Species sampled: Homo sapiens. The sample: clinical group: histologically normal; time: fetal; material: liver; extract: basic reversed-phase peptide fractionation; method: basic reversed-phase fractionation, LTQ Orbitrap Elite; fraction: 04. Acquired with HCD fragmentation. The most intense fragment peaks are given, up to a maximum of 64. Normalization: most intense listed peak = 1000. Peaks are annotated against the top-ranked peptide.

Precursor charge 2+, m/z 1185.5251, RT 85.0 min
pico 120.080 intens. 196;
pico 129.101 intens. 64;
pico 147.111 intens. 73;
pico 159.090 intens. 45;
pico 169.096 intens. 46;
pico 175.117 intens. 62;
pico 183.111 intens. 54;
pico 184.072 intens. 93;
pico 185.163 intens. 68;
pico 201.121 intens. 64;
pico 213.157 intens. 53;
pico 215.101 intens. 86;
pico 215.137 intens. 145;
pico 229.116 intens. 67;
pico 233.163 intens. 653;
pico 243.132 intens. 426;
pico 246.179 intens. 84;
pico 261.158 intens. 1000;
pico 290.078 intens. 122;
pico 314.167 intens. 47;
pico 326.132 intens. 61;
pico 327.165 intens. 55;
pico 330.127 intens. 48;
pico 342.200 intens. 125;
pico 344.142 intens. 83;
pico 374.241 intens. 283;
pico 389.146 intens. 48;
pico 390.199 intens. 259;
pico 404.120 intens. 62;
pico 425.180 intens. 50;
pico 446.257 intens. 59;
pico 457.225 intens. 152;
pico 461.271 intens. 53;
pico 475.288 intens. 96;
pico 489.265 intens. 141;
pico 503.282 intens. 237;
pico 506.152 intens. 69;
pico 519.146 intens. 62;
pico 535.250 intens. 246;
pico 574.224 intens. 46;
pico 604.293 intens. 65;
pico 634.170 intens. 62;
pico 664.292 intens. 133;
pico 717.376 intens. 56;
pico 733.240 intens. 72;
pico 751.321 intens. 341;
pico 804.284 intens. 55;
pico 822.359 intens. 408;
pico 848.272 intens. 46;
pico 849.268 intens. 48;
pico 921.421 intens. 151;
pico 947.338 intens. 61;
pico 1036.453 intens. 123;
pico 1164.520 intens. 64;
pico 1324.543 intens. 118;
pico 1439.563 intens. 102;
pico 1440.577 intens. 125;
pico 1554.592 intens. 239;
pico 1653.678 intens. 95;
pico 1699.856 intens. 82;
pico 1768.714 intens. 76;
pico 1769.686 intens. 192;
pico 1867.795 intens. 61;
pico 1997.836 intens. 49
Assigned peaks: y1 +K (147.11), y2 +V (246.18), y4 +C(+57.02)E (535.25), y5 +E (664.29), y6 +S (751.32), y7 +A (822.36), y8 +V (921.42), y9 +D (1036.45), y10 +Q (1164.52), y11 +C(+57.02) (1324.54), y12 +D (1439.56), y13 +D (1554.59), b2 +IF (261.16), b3 +L (374.24), b4 +E (503.28), b6 +VD (717.38), y1-H2O (129.10), a2 (233.16), a4 (475.29), internal EV-CO (201.12), internal VD (215.10), internal LE-CO (215.14), internal EV (229.12), internal LE (243.13), internal EC(+57.02) (290.08), internal VDV (314.17), internal EVD-H2O (326.13), internal DVD (330.13), internal LEV (342.20), internal EVD (344.14), internal C(+57.02)EV (389.15), internal FLE (390.20), internal DC(+57.02)Q (404.12), internal LEVD (457.23), internal FLEV (489.27), internal SEC(+57.02)E (506.15), internal DDC(+57.02)Q (519.15), immonium F (120.08), y12 13C (1440.58)
Putative peptide: IFLEVDVDDC(+57.02)QDVASEC(+57.02)EVK [99%]
Mods: carbamidomethylation on C10 and carbamidomethylation on C17
Formula: C99H156N24O39S2
Calculated mass: 2369.0403 Da
Precursor error: -2.0 ppm
Share of listed intensity explained: 81%
Source protein: Thioredoxin (TXN, P10599)
Measured neutral mass: 2369.036 Da
Order taken from the database: I1-F2, V5-D6, C17-E18